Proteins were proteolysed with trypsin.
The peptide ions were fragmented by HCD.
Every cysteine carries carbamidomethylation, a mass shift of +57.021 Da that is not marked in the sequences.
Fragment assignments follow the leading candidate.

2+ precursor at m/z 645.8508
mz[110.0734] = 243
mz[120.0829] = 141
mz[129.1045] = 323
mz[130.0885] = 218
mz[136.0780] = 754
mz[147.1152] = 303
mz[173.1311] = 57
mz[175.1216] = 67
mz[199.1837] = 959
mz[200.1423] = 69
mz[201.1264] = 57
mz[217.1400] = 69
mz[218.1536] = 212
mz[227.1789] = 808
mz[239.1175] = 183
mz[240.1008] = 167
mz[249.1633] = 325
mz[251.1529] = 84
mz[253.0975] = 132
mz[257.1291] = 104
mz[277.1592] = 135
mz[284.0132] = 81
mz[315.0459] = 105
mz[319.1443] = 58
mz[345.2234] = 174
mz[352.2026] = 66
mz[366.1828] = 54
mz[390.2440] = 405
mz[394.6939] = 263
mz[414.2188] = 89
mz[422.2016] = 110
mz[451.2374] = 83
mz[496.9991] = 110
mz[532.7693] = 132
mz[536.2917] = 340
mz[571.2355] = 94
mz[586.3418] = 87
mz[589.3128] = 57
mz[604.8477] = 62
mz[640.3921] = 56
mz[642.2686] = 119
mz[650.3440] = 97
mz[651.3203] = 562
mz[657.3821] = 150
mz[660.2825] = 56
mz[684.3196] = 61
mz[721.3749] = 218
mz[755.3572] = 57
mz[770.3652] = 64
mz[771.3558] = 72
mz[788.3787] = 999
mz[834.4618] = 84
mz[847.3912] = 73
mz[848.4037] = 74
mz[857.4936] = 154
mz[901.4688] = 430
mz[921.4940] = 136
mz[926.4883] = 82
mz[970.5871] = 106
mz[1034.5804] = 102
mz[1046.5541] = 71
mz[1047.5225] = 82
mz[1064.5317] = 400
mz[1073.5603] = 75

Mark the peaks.
* 147.1152 = y1 +K
* 218.1536 = y2 +A
* 536.2917 = y5 +NGF
* 651.3203 = y6 +D
* 788.3787 = y7 +H
* 394.6939 = y7++
* 901.4688 = y8 +L
* 451.2374 = y8++
* 1064.5317 = y9 +Y
* 532.7693 = y9++
* 589.3128 = y10++ +L
* 227.1789 = b2 +LL
* 390.2440 = b3 +Y
* 640.3921 = b5 +LH
* 926.4883 = b8 +DNG
* 1073.5603 = b9 +F
* 129.1045 = y1-H2O
* 130.0885 = y1-NH3
* 200.1423 = y2-H2O
* 201.1264 = y2-NH3
* 770.3652 = y7-H2O
* 771.3558 = y7-NH3
* 199.1837 = a2
* 249.1633 = int(LY-CO)
* 251.1529 = int(LH)
* 253.0975 = int(HD)
* 277.1592 = int(LY)
* 319.1443 = int(NGF)
* 366.1828 = int(LHD)
* 414.2188 = int(YLH)
* 110.0734 = imm(H)
* 120.0829 = imm(F)
* 136.0780 = imm(Y)

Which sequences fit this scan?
{"LLYLHDNGFAK": 0.99}

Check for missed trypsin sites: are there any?
None.